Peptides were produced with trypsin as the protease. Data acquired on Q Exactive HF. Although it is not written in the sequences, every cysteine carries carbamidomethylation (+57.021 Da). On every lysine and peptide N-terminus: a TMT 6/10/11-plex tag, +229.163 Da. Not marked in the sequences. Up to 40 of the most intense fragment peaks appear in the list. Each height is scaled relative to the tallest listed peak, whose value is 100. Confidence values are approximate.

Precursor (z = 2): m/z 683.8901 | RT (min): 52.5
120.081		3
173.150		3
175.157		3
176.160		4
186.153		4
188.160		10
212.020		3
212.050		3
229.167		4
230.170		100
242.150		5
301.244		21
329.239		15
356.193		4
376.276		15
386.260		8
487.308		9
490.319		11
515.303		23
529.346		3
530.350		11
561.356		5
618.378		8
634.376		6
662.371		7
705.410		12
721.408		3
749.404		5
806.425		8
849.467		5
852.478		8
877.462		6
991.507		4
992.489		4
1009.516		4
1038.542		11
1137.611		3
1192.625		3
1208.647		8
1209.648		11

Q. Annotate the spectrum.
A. 376.276 y1 | 490.319 y2 | 561.356 y3 | 618.378 y4 | 705.410 y5 | 852.478 y6 | 1038.542 y8 | 329.239 b1 | 386.260 b2 | 515.303 b3 | 662.371 b4 | 749.404 b5 | 806.425 b6 | 877.462 b7 | 991.507 b8 | 301.244 a1 | 487.308 a3 | 634.376 a4 | 721.408 a5 | 849.467 a7 | 120.081 Imm-F | 230.170 intact tag

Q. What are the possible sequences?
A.
  VGEFSGANK 99%

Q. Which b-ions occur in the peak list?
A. b1, b2, b3, b4, b5, b6, b7 and b8.

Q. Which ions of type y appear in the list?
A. y1, y2, y3, y4, y5, y6 and y8.

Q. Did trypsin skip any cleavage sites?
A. The peptide contains none.